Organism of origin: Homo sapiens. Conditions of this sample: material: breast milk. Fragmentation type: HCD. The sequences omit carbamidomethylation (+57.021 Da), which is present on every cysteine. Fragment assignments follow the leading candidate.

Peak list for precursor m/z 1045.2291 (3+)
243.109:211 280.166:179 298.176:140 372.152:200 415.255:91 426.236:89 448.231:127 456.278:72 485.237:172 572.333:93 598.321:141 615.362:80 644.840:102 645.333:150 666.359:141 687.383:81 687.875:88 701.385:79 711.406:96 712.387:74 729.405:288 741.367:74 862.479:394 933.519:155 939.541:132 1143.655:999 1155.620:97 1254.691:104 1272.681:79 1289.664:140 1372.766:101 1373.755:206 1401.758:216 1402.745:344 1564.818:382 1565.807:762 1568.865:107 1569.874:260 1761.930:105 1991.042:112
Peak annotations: y11 = 1143.655, y8 = 862.479, b13 = 1564.818, y15 = 1569.874, b12 = 1401.758, b2 = 243.109, y13 = 1373.755, b3 = 372.152, internal-PVT-H2O = 280.166, b4 = 485.237, y9 = 933.519, y6 = 666.359, b5 = 598.321, internal-PVT = 298.176, internal-PVHN = 448.231, b17 = 1991.042, y12-H2O = 1254.691, b11++ = 644.840, y25-H2O++ = 1372.766, b6 = 711.406, y11++ = 572.333, y4 = 415.255, internal-LNPT = 426.236, y13++ = 687.383, internal-PLAPVH = 615.362, b12++ = 701.385
Proposed peptide: NQELLLNPTHQIYPVTQ[Deamidated]PLAPVHNPISV
Match probability: 0.85
Competing matches: NQELLLN[Deamidated]PTHQIYPVTQPLAPVHNPISV 0.05
Elemental formula: C143H225N37O42; Error: +1.5 ppm; Share of listed intensity explained: 66%; Protein's organism: Homo sapiens